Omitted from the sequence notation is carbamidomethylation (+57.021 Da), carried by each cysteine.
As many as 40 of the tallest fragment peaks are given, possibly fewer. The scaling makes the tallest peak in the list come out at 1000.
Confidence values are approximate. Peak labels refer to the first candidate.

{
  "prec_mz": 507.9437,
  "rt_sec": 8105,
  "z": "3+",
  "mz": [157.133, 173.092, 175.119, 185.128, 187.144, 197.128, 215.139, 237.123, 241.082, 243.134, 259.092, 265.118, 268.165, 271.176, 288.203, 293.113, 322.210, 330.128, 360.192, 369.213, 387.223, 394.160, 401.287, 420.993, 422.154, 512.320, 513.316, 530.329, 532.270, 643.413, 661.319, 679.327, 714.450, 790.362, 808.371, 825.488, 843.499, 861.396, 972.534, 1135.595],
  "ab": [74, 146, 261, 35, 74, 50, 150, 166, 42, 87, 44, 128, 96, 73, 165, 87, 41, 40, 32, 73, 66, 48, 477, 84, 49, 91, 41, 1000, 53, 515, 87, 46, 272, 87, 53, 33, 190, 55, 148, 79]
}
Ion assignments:
m/z 175.119: y1+ +R
m/z 288.203: y2+ +L
m/z 401.287: y3+ +I
m/z 530.329: y4+ +E
m/z 643.413: y5+ +L
m/z 322.210: y5++
m/z 714.450: y6+ +A
m/z 843.499: y7+ +E
m/z 972.534: y8+ +E
m/z 1135.595: y9+ +Y
m/z 173.092: b2+ +AT
m/z 387.223: b4+ +LT
m/z 679.327: b6+ +YE
m/z 808.371: b7+ +E
m/z 271.176: y2-NH3+
m/z 512.320: y4-H2O+
m/z 825.488: y7-H2O+
m/z 268.165: b3-H2O+
m/z 369.213: b4-H2O+
m/z 661.319: b6-H2O+
m/z 790.362: b7-H2O+
m/z 861.396: b8-H2O+
m/z 157.133: internal AL-CO
m/z 185.128: internal AL
m/z 187.144: internal TL-CO
m/z 197.128: internal TL-H2O
m/z 215.139: internal TL
m/z 237.123: internal TY-CO
m/z 241.082: internal EE-H2O
m/z 243.134: internal LE
m/z 259.092: internal EE
m/z 265.118: internal TY
m/z 293.113: internal YE
m/z 330.128: internal EEA
m/z 394.160: internal TYE
m/z 422.154: internal YEE
Peptide: ATLTYEEALEILR - secure, 99%
Modified residues: none | Chemical formula: C68H112N16O23 | Precursor mass error: +0.4 ppm | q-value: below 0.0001 | From protein: ATP synthase subunit alpha (atpA, O66907) | Organism: Aquifex aeolicus | Measured neutral mass: 1520.809 Da

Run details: Sample: Aquifex aeolicus. Sample conditions: strain: VF5; material: cells; medium: SME mineral medium with thiosulfate under H2/CO2; time: late exponential phase; extract: total protein extract (5% SDS), S-Trap digestion. Cleavage enzyme: trypsin. MS instrument: Q Exactive | fragmentation: HCD.